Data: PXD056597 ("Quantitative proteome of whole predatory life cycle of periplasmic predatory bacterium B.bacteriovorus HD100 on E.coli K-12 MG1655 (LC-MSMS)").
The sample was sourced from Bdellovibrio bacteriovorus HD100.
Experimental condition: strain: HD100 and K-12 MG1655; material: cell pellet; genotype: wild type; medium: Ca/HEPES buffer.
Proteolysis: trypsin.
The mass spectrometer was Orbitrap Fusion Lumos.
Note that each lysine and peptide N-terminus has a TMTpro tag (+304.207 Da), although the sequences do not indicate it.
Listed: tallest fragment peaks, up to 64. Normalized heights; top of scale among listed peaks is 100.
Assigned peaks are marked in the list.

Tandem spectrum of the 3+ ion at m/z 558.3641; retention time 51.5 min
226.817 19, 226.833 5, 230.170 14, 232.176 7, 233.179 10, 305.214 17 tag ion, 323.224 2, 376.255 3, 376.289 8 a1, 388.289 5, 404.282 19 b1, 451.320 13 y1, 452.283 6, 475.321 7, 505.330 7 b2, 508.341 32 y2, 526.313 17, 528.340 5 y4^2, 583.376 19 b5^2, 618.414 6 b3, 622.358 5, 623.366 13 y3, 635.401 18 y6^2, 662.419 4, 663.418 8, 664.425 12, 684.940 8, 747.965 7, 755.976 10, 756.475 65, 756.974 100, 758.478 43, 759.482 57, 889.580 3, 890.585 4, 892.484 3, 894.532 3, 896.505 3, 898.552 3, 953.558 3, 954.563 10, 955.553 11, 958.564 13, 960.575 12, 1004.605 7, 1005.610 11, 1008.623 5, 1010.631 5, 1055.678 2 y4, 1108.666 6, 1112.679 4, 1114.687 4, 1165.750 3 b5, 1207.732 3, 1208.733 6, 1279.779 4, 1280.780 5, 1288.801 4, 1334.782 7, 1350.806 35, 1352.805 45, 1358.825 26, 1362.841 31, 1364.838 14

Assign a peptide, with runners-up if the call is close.
#1 VTLKDGK (0.99)

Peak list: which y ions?
y1, y2, y3, y4 and y6.

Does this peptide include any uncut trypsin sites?
The sequence shows 1: after K4.